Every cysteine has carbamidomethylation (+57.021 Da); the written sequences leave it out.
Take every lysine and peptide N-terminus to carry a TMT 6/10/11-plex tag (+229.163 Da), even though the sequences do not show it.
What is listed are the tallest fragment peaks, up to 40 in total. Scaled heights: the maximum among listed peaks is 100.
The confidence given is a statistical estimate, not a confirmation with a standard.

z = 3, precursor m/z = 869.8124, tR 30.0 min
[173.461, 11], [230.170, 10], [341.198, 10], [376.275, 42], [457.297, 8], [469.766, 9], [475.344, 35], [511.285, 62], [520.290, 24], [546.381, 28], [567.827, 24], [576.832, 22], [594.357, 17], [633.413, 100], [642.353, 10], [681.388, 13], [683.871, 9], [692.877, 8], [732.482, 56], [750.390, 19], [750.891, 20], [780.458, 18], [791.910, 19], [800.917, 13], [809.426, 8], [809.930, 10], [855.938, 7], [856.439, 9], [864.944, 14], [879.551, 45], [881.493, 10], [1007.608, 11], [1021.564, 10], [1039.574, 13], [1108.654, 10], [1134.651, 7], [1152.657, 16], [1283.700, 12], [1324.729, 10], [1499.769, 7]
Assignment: NLHSVTGTLMTDTQFVSAVK
Match probability: 99%
PTMs: only the fixed ones | Molecular formula: C109[13C]8H193N27[15N]2O35S | Calculated mass: 2606.4144 Da | Mass error: +0.4 ppm | Matched intensity: 95% | Bonds covered: 17 of 19 | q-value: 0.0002 | Taxon: Homo sapiens | Measured neutral mass: 2606.415 Da
Fragment annotation:
[173.461, 11] <?>, [230.170, 10] <tag ion>, [341.198, 10] <b4^2+>, [376.275, 42] <y1>, [457.297, 8] <b2>, [469.766, 9] <b7^2+>, [475.344, 35] <y2>, [511.285, 62] <b8-H2O^2+>, [520.290, 24] <b8^2+>, [546.381, 28] <y3>, [567.827, 24] <b9-H2O^2+>, [576.832, 22] <b9^2+>, [594.357, 17] <b3>, [633.413, 100] <y4>, [642.353, 10] <b10^2+>, [681.388, 13] <b4>, [683.871, 9] <b11-H2O^2+>, [692.877, 8] <b11^2+>, [732.482, 56] <y5>, [750.390, 19] <b12^2+>, [750.891, 20] <b12^2+ iso1>, [780.458, 18] <b5>, [791.910, 19] <b13-H2O^2+>, [800.917, 13] <b13^2+>, [809.426, 8] <?>, [809.930, 10] <?>, [855.938, 7] <b14-H2O^2+>, [856.439, 9] <b14-H2O^2+ iso1>, [864.944, 14] <b14^2+>, [879.551, 45] <y6>, [881.493, 10] <?>, [1007.608, 11] <y7>, [1021.564, 10] <b8-H2O>, [1039.574, 13] <b8>, [1108.654, 10] <y8>, [1134.651, 7] <b9-H2O>, [1152.657, 16] <b9>, [1283.700, 12] <b10>, [1324.729, 10] <y10>, [1499.769, 7] <b12>

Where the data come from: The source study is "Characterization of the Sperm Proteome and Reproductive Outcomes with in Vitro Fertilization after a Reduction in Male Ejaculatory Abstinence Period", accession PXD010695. The analysed material came from Homo sapiens. Conditions of this sample: material: sperm from semen; clinical group: normal. The protein sample was treated with trypsin for digestion. Tandem mass spectra were obtained on Orbitrap Fusion by means of HCD fragmentation.